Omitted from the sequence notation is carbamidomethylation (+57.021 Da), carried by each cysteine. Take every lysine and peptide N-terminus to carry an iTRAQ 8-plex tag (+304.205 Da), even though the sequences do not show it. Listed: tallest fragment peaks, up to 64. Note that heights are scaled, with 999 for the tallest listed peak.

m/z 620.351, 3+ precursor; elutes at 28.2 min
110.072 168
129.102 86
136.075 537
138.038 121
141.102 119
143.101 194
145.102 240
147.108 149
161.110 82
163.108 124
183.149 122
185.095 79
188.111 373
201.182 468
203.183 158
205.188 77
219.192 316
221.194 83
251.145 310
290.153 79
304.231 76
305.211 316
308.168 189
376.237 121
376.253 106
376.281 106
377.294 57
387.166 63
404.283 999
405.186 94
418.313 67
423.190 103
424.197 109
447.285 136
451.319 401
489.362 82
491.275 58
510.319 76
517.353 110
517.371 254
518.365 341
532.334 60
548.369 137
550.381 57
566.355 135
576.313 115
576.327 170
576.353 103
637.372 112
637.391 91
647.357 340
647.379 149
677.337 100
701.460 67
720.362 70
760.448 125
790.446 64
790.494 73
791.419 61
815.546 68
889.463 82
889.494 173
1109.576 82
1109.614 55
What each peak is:
* 451.319 = y(1)
* 566.355 = y(2)
* 637.391 = y(3)
* 376.253 = b(1)
* 447.285 = b(2)
* 576.327 = b(3)
* 647.357 = b(4)
* 760.448 = b(5)
* 889.494 = b(6)
* 1109.576 = b(8)
* 790.446 = y(5)-NH3
* 136.075 = Imm-Y
* 305.211 = cleaved tag
Assignment: AAEAIEYGLADK (99%)
Mods: only the fixed ones
Formula: C69[13C]14H135N19[15N]2O26
Explained intensity: 26%
Cleavages seen: 10 of 11
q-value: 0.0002
Source protein: ATP-dependent Clp protease proteolytic subunit (Ahy_B09g100010, A0A444XVG1)
Protein positions: 335-346
Species: Arachis hypogaea
Order not fixed by the main ion series: Y7-G8

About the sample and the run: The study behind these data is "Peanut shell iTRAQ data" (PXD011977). The sample under study is from Arachis hypogaea. Sample conditions: run type: fraction series; material: shell; extract: high-pH reversed-phase peptide fraction; itraq channels: mixed treatment conditions. Proteins were cut into peptides with trypsin. Instrument | TripleTOF 5600.